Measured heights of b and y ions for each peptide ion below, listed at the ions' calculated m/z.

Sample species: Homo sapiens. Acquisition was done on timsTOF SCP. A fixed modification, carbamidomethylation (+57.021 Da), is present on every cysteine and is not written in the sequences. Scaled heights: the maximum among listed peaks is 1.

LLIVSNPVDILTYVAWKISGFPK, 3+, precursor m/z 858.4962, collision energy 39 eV
[
340.259 0.79 <b3+>,
439.328 0.51 <b4+>,
526.360 0.90 <b5+>,
535.287 0.71 <y5+>,
951.551 0.32 <b9+>,
967.543 0.58 <y17++>,
1024.564 0.81 <y18++>,
1117.615 0.64 <y20++>,
1132.651 1.00 <y10+>
]

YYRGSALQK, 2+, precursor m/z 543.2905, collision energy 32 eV
[
275.171 0.38 <y2+>,
388.255 0.33 <y3+>,
483.235 0.49 <b3+>,
540.257 0.33 <b4+>,
603.346 0.30 <y6+>,
627.289 0.20 <b5+>,
698.326 0.70 <b6+>,
759.447 0.26 <y7+>,
811.410 1.00 <b7+>,
939.468 0.21 <b8+>
]

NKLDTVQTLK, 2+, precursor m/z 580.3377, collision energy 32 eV
[
243.145 1.00 <b2+>,
260.197 0.46 <y2+>,
356.229 0.57 <b3+>,
361.245 0.47 <y3+>,
471.256 0.32 <b4+>,
489.303 0.66 <y4+>,
572.304 0.58 <b5+>,
588.372 0.69 <y5+>,
671.372 0.81 <b6+>,
689.419 0.77 <y6+>,
799.431 0.68 <b7+>,
804.446 0.62 <y7+>,
900.479 0.88 <b8+>,
917.530 0.66 <y8+>,
1045.625 0.44 <y9+>
]

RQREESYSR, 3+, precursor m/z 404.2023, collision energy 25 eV
[
262.151 0.79 <y2+>,
425.214 0.70 <y3+>,
512.246 0.53 <y4+>,
518.744 1.00 <b8++>,
527.749 0.83 <y8++>,
770.332 0.82 <y6+>
]

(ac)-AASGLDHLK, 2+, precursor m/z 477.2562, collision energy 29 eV
[
397.256 0.65 <y3+>,
512.283 0.59 <y4+>,
625.367 0.73 <y5+>,
682.388 0.81 <y6+>,
694.315 0.47 <b7+>,
769.420 1.00 <y7+>,
807.400 0.57 <b8+>,
840.457 0.70 <y8+>
]

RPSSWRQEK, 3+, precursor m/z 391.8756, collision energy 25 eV
[
276.155 0.61 <y2+>,
307.656 0.75 <b5++>,
341.193 0.58 <b3+>,
385.706 0.74 <b6++>,
428.225 0.42 <b4+>,
449.736 1.00 <b7++>,
509.259 0.85 <y8++>,
514.257 0.89 <b8++>,
560.315 0.15 <y4+>,
614.305 0.51 <b5+>,
746.394 0.35 <y5+>,
833.426 0.32 <y6+>,
920.458 0.15 <y7+>
]

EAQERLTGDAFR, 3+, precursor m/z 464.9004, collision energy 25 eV
[
283.140 0.52 <y5++>,
322.187 0.46 <y2+>,
393.224 0.34 <y3+>,
468.257 0.85 <y8++>,
508.251 0.58 <y4+>,
532.778 1.00 <y9++>,
565.273 0.70 <y5+>,
596.807 0.52 <y10++>,
614.289 0.36 <b5+>,
632.326 0.53 <y11++>,
666.321 0.55 <y6+>,
779.405 0.37 <y7+>
]

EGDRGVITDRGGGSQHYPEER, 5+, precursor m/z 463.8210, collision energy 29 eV
[
258.114 0.18 <b5++>,
304.162 0.17 <y2+>,
347.164 0.24 <y5++>,
415.693 0.22 <y6++>,
433.204 0.21 <y3+>,
515.221 0.12 <b5+>,
530.257 1.00 <y4+>,
551.749 0.19 <y9++>,
608.771 0.13 <y11++>,
614.289 0.15 <b6+>,
679.326 0.29 <b14++>,
693.320 0.39 <y5+>,
743.356 0.15 <b15++>,
744.335 0.13 <y13++>,
794.859 0.19 <y14++>,
828.421 0.07 <b8+>,
830.379 0.02 <y6+>,
851.401 0.12 <y15++>
]

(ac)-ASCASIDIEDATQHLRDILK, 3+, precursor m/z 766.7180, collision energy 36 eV
[
361.118 0.77 <b3+>,
373.281 0.31 <y3+>,
432.155 0.67 <b4+>,
488.308 0.12 <y4+>,
519.187 0.14 <b5+>,
597.851 0.73 <y10++>,
644.409 0.13 <y5+>,
719.886 0.06 <y12++>,
776.428 0.39 <y13++>,
833.942 0.80 <y14++>,
890.484 0.28 <y15++>,
894.552 0.35 <y7+>,
934.000 0.15 <y16++>,
969.518 0.57 <y17++>,
1049.533 0.49 <y18++>,
1093.050 1.00 <y19++>
]

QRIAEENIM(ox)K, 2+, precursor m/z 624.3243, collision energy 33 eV
[
285.167 0.32 <b2+>,
294.148 0.66 <y2+>,
469.288 0.26 <b4+>,
598.331 0.53 <b5+>,
779.360 0.84 <y6+>,
841.416 0.51 <b7+>,
954.500 1.00 <b8+>,
1101.536 0.46 <b9+>
]

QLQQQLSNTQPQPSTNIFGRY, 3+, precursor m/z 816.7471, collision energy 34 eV
[
370.208 1.00 <b3+>,
395.204 0.67 <y3+>,
498.267 0.52 <b4+>,
527.769 0.92 <y9++>,
542.272 0.52 <y4+>,
626.326 0.82 <b5+>,
640.325 0.66 <y11++>,
655.356 0.34 <y5+>,
739.410 0.47 <b6+>,
754.878 0.07 <y13++>,
769.399 0.43 <y6+>,
811.900 0.07 <y14++>,
826.442 0.37 <b7+>,
870.447 0.61 <y7+>,
940.485 0.60 <b8+>,
957.479 0.65 <y8+>,
1041.532 0.81 <b9+>,
1054.532 0.63 <y9+>,
1182.590 0.45 <y10+>,
1279.643 0.55 <y11+>
]